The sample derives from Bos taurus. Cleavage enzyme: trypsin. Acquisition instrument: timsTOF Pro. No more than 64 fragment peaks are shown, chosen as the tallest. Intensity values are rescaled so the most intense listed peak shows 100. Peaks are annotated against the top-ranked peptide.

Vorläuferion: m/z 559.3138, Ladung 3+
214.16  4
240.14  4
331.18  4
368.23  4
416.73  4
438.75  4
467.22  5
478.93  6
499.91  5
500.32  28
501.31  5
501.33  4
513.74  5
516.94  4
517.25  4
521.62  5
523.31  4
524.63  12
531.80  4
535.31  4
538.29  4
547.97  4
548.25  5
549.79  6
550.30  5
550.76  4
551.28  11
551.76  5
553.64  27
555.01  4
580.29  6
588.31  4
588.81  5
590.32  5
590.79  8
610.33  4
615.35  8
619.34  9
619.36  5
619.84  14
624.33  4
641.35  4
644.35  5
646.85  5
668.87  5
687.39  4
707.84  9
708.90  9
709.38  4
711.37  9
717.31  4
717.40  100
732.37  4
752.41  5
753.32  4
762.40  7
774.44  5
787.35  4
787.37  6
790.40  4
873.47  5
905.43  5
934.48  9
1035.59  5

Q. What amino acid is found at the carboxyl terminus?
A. Lysine, symbol K.

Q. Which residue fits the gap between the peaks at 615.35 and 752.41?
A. Between the peaks lies a gap of 137.06, matching histidine (H), for which the residue mass is 137.06.

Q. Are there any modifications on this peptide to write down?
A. Affirmative: oxidation on W5.

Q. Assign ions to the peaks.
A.
* 500.32 = y_4
* 615.35 = y_5 +D
* 752.41 = y_6 +H
* 1035.59 = y_9 +IGL
* 619.34 = y_10++ +W(ox)
* 668.87 = y_11++ +V
* 717.40 = y_12++ +P
* 641.35 = b_5
* 588.81 = b_10++
* 610.33 = y_10-H2O++
* 708.90 = y_12-NH3++
* 580.29 = b_10-NH3++
* 553.64 = p-NH3+++

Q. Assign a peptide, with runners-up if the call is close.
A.
1. NKPVW(ox)IGLHDPQKK (prob. 90%)